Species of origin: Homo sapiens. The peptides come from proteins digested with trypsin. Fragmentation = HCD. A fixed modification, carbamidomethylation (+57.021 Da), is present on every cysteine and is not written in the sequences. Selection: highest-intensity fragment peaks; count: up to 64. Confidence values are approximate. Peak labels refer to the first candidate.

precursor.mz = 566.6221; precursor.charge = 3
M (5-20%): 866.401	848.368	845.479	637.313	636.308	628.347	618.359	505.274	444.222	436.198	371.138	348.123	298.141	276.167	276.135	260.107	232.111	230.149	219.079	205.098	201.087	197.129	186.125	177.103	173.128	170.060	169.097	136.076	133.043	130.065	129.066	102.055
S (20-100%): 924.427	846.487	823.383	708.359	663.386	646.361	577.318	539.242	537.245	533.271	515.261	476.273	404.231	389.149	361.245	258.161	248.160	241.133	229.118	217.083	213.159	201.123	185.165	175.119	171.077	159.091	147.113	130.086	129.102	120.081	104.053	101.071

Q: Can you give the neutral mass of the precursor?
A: Subtract 1.00728 from the m/z and multiply the result by 3: 1696.844 Da.

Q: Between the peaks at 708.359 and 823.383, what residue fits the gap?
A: Here the gap is 115.024, a match for aspartate (D) with its residue mass of 115.027.

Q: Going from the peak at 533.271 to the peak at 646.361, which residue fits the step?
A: The gap amounts to 113.090; the matching residue is leucine or isoleucine (L/I) at residue mass 113.084.

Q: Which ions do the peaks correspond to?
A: 147.113 [y1+] | 248.160 [y2+] | 361.245 [y3+] | 476.273 [y4+] | 577.318 [y5+] | 708.359 [y6+] | 823.383 [y7+] | 924.427 [y8+] | 186.125 [b2+] | 404.231 [b4+] | 533.271 [b5+] | 646.361 [b6+] | 129.102 [y1-H2O+] | 130.086 [y1-NH3+] | 230.149 [y2-H2O+] | 169.097 [b2-NH3+] | 515.261 [b5-H2O+] | 628.347 [b6-H2O+] | 505.274 [a5+] | 618.359 [a6+] | 276.135 [internal GFA] | 348.123 [internal TDM] | 101.071 [imm(Q)] | 102.055 [imm(E)] | 104.053 [imm(M)] | 120.081 [imm(F)]

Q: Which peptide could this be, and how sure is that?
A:
1. KGFAELQTDMTDLTK (0.90)

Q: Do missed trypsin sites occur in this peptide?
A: Number missed: 1, directly after K1.

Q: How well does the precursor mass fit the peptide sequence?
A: The expected m/z is 566.6187, making the error +6.0 ppm.

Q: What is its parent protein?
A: Plexin-D1 (PLXND1, Q9Y4D7), residues 1324 to 1338.

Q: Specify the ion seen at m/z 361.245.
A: m/z 361.245 = y3+; the last 3 residues (LTK), charge 1+.